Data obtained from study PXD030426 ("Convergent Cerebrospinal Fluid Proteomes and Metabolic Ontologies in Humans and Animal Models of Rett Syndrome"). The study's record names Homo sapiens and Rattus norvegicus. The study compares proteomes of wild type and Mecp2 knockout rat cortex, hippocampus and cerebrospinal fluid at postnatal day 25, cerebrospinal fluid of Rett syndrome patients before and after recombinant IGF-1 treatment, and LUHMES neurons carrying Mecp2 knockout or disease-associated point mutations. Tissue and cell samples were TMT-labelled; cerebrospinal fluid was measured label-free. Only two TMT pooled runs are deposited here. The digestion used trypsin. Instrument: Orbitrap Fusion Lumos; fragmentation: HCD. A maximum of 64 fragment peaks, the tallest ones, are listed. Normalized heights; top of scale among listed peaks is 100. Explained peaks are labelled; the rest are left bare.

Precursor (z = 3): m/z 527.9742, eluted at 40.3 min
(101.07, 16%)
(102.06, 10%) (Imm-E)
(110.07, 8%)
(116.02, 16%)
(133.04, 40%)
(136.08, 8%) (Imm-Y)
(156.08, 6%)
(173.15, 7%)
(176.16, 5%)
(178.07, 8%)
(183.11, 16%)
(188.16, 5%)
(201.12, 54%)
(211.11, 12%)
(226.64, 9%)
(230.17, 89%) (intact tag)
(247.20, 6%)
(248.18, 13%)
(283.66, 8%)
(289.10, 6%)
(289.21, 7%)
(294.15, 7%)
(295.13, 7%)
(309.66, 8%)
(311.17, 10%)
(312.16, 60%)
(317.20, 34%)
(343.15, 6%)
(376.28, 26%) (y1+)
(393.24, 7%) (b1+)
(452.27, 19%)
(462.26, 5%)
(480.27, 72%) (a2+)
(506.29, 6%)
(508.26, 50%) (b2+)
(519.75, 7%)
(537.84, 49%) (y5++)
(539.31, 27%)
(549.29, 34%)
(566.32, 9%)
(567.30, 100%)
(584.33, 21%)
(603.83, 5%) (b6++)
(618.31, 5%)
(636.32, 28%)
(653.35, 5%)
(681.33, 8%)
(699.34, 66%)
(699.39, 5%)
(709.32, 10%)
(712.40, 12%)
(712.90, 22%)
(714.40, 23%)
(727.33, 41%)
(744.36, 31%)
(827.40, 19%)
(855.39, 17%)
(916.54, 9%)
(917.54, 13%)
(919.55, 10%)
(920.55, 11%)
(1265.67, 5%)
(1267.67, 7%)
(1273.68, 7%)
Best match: [TMT6plex]-YDPEK[TMT6plex]DK[TMT6plex]
Est. probability: 0.75
Other possibilities: something unlisted [0.25]
Observed mass: 1580.901 Da